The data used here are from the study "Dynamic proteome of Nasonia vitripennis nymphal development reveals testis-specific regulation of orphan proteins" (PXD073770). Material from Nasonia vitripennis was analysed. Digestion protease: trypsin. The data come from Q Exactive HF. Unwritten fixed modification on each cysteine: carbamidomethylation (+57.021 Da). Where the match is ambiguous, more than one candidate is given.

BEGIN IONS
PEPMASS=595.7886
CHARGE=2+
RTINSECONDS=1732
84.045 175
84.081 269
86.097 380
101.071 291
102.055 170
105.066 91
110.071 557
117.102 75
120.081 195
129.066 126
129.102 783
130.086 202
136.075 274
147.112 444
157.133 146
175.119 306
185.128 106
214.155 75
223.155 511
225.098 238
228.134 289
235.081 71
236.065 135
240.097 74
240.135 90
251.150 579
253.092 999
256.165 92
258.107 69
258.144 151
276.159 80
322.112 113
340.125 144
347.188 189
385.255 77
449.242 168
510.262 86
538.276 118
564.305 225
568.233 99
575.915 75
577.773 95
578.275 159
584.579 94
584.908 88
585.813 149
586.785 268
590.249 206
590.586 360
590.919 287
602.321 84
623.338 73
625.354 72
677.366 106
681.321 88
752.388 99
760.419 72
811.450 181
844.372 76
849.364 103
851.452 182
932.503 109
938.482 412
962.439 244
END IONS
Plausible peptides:
- DHSVELYAEK - 99%
Modified residues: none
Chemical formula: C52H79N13O19
Explained intensity: 52%
Protein: 40S ribosomal protein S3 (100114225, A0A7M7GAL4)
Residues: 82-91
Measured neutral mass: 1189.563 Da
Order not fixed by the main ion series: none
Peak annotations: 84.045 immonium E-18; 84.081 immonium K-17; 86.097 immonium L/I; 102.055 immonium E; 110.071 immonium H; 129.102 y1-18; 130.086 y1-17; 136.075 immonium Y; 147.112 y1; 225.098 a2; 235.081 b2-18; 253.092 b2; 258.144 y2-18; 276.159 y2; 322.112 b3-18; 340.125 b3; 347.188 y3; 510.262 y4; 538.276 y9^2+; 568.233 b5; 586.785 p-18^2+; 623.338 y5; 681.321 b6; 752.388 y6; 844.372 b7; 851.452 y7; 938.482 y8